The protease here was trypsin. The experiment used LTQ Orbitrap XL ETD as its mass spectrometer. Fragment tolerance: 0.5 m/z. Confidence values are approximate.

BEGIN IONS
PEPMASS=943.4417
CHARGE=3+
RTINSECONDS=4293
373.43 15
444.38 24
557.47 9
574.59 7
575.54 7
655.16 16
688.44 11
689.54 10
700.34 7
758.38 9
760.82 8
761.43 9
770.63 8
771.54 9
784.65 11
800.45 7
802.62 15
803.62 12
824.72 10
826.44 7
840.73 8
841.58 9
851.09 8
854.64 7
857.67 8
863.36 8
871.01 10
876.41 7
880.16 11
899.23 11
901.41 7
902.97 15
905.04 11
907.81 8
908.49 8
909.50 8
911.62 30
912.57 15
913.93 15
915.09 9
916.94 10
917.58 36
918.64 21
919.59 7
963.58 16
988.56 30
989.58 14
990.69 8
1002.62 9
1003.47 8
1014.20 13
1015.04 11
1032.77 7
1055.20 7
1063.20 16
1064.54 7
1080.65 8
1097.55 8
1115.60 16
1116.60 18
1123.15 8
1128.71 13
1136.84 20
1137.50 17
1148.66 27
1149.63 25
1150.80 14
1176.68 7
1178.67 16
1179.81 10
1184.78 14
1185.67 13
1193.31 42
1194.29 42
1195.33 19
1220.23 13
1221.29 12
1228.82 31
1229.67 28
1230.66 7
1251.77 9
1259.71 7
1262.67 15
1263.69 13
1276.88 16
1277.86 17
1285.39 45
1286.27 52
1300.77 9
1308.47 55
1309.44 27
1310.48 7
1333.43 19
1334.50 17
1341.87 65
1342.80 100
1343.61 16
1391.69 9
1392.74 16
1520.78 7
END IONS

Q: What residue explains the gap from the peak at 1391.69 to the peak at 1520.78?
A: Gap of 129.09 observed, consistent with residue mass 129.04 for glutamate (E).

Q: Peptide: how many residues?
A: Number of residues: 23.

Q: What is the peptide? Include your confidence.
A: NVDIPHYYLFEEC(cam)C(cam)ADNMLALIK
Reliability: 0.99
Runners-up: nothing close

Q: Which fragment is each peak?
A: 373.43 = y3+, 444.38 = y4+, 557.47 = y5+, 655.16 = y11++, 688.44 = y6+, 760.82 = b12++, 802.62 = y7+, 857.67 = y14++, 913.93 = y15++, 917.58 = y8+, 918.64 = y8+ M+1, 988.56 = y9+, 989.58 = y9+ M+1, 1002.62 = b8+, 1014.20 = b16++, 1097.55 = b9-H2O+, 1115.60 = b9+, 1148.66 = y10+, 1149.63 = y10+ M+1, 1193.31 = b19++, 1194.29 = y19++, 1228.82 = b20++, 1262.67 = b10+, 1263.69 = b10+ M+1, 1285.39 = b21++, 1308.47 = y21++, 1341.87 = b22++, 1391.69 = b11+, 1520.78 = b12+

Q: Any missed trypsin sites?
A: No missed sites.

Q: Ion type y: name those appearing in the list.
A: y3, y4, y5, y6, y7, y8, y9, y10, y11, y14, y15, y19 and y21.

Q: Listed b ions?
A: b8, b9, b10, b11, b12, b16, b19, b20, b21 and b22.